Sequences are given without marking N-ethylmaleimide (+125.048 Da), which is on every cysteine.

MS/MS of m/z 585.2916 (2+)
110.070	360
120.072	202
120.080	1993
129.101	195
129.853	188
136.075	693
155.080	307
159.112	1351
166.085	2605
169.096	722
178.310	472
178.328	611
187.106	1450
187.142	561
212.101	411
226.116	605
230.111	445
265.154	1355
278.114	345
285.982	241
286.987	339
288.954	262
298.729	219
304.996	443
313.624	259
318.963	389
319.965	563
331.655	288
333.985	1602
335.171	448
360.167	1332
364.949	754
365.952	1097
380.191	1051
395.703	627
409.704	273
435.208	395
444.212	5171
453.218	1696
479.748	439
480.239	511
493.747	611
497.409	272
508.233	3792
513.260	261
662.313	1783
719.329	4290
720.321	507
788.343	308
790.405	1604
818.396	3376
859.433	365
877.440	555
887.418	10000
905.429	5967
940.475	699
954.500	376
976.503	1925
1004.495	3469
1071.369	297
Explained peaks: b9-H2O+ (887.42), b9+ (905.43), b9-H2O++ (444.21), b7+ (719.33), b4+ (508.23), b10+ (1004.50), b8+ (818.40), y1+ (166.09), F immonium (120.08), a10+ (976.50), b6+ (662.31), b9++ (453.22), a8+ (790.41), internal VS (187.11), y2+ (265.15), internal VS-CO (159.11), b7++ (360.17), internal VS-H2O (169.10), Y immonium (136.08), b10-H2O++ (493.75), a4+ (480.24), internal PGG (212.10), internal PG (155.08), b6++ (331.66), b8++ (409.70)
Best candidate: RMGYPGGVSVF
Est. probability: 99%
Modifications: none | Mass error: -1.1 ppm | Backbone bonds with an ion: 6 of 10 | Precursor neutral mass: 1168.569 Da | Cleavage: one end was not made by the enzyme | Order not fixed by the main ion series: R1-Y4, P5-G6

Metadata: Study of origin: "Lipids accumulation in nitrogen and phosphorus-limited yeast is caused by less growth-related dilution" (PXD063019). Species in the dataset: Yarrowia lipolytica and Rhodotorula toruloides. Sample details: strain: IFO0880; material: cells; method: label-free data-dependent acquisition, Orbitrap Fusion Lumos. Protease used: trypsin. How were the ions fragmented? By HCD.